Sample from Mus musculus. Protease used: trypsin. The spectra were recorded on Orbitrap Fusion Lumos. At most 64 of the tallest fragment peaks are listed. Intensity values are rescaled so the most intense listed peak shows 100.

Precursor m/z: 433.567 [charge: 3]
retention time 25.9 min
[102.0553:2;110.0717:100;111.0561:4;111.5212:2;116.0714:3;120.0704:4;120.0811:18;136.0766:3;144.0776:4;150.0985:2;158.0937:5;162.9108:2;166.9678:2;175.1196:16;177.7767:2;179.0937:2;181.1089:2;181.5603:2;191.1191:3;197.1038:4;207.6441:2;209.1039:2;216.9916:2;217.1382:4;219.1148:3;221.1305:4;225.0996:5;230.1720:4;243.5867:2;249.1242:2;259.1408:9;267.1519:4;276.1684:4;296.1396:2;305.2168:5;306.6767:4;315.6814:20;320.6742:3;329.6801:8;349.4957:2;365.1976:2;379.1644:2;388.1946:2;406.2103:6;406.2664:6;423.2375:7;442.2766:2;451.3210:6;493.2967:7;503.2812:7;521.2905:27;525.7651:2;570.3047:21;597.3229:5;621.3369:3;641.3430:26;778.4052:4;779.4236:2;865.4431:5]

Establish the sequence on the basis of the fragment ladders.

The neutral mass of the precursor (m/z 433.567, 3+) is 1297.679 Da.

y ladder as read from the C-terminus, with water plus a proton (19.018) as the base:
y1 175.1196: +156.1018 = R
y2 276.1684: +101.0488 = T
y3 423.2375: +147.0691 = F
y4 570.3047: +147.0672 = F
y5 641.3430: +71.0383 = A
y6 778.4052: +137.0622 = H
y7 865.4431: +87.0379 = S
Delta mass, final y ion to intact peptide (MH+): 433.24 = E with the terminal +304.21

[TMTpro]-ESHAFFTR matches; calculated mass 1297.674 Da.

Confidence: high
Peak labels: 102.0553: Imm-E, 110.0717: Imm-H, 120.0811: Imm-F, 158.0937: y1-NH3, 175.1196: y1, 181.1089: internal HA-CO, 191.1191: internal AF-CO, 197.1038: internal SH-CO, 209.1039: internal HA, 219.1148: internal AF, 221.1305: internal FT-CO, 225.0996: internal SH, 249.1242: internal FT, 259.1408: y2-NH3, 276.1684: y2, 305.2168: whole tag, 320.6742: b3-H2O^2, 329.6801: b3^2, 365.1976: b4^2, 406.2103: y3-NH3, 406.2664: a1, 423.2375: y3, 493.2967: a2, 503.2812: b2-H2O, 521.2905: b2, 570.3047: y4, 641.3430: y5, 778.4052: y6, 865.4431: y7